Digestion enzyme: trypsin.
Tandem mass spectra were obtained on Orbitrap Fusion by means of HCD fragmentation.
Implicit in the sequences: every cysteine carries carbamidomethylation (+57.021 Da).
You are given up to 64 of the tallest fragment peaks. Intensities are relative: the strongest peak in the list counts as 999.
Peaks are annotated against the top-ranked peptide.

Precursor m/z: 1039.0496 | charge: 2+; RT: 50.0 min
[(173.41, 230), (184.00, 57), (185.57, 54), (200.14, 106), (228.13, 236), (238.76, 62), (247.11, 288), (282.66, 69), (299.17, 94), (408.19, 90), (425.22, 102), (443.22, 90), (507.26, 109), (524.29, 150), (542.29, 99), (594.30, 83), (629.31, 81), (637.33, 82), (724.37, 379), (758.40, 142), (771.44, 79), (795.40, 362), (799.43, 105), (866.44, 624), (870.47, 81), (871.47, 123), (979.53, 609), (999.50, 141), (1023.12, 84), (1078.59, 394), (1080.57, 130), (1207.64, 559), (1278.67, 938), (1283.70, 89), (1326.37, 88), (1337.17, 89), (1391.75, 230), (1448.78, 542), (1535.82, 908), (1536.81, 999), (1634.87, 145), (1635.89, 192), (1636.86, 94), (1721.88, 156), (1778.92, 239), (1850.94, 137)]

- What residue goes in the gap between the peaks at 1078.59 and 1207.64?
  A difference of 129.05 is observed; it matches glutamate (E), residue mass 129.04.

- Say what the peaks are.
  y15 M+1 = 1536.81; y12 = 1278.67; y15 = 1535.82; y8 = 866.44; y9 = 979.53; y11 = 1207.64; y14 = 1448.78; y10 = 1078.59; y6 = 724.37; y7 = 795.40; y18 = 1778.92; b2 = 228.13; y13 = 1391.75; y17 = 1721.88; b6-H2O = 524.29; y16 = 1634.87; b11 = 999.50; b12-H2O = 1080.57; a2 = 200.14; b9 = 799.43; b5-H2O = 425.22; b6 = 542.29; b3 = 299.17; b5 = 443.22; y5 = 637.33; b7 = 629.31; b10 = 870.47

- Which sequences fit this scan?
  NLAGSVSGLAEVLAASDLYAR
Certainty: 99%

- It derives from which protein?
  Arsenical pump-driving ATPase (arsA3, A0A0D8FSW4), residues 238 to 258.

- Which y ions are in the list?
  y5, y6, y7, y8, y9, y10, y11, y12, y13, y14, y15, y16, y17 and y18.